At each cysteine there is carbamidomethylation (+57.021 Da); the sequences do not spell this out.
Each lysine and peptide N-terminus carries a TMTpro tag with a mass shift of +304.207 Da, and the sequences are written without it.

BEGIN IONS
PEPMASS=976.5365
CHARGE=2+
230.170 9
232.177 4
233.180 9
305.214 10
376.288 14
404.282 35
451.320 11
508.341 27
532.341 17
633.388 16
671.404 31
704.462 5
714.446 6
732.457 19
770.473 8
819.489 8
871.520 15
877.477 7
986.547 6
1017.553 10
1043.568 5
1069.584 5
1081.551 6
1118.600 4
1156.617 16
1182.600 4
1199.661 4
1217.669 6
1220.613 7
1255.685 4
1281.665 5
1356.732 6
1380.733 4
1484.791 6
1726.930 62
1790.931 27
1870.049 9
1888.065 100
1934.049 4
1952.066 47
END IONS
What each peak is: 1952.066 is precursor, 404.282 is b1, 671.404 is y3, 508.341 is y2, 732.457 is b4, 532.341 is b2, 1156.617 is y8-CH4SO, 633.388 is b3, 871.520 is y5, 376.288 is a1, 451.320 is y1, 305.214 is cleaved tag, 1017.553 is b7-CH4SO, 819.489 is b5, 770.473 is y4, 1220.613 is y8, 1217.669 is b9-CH4SO, 986.547 is y6, 1081.551 is b7, 1356.732 is y10-CH4SO, 714.446 is b4-H2O, 1484.791 is y11-CH4SO, 704.462 is a4, 1069.584 is y7-CH4SO, 1281.665 is b9, 1380.733 is b10-CH4SO, 1182.600 is b8, 1118.600 is b8-CH4SO, 1255.685 is y9-CH4SO
ID: VQTVSM[Oxidation]DTVYGK (99%)
Modifications: oxidation on M6 | Elemental formula: C73[13C]14H144N16[15N]4O27S | Intensity explained: 60% | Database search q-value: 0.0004 | Species: Python bivittatus

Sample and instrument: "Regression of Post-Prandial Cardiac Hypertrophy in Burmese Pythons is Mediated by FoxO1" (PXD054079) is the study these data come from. This sample is of Python bivittatus origin. Sample details: material: heart ventricle tissue; mixed: pooled feeding timepoints (TMT multiplex). Protease for the digest: trypsin. The experiment used Q Exactive HF-X as its mass spectrometer. Fragment m/z values are singly charged equivalents where a charge could be assigned, and as recorded otherwise.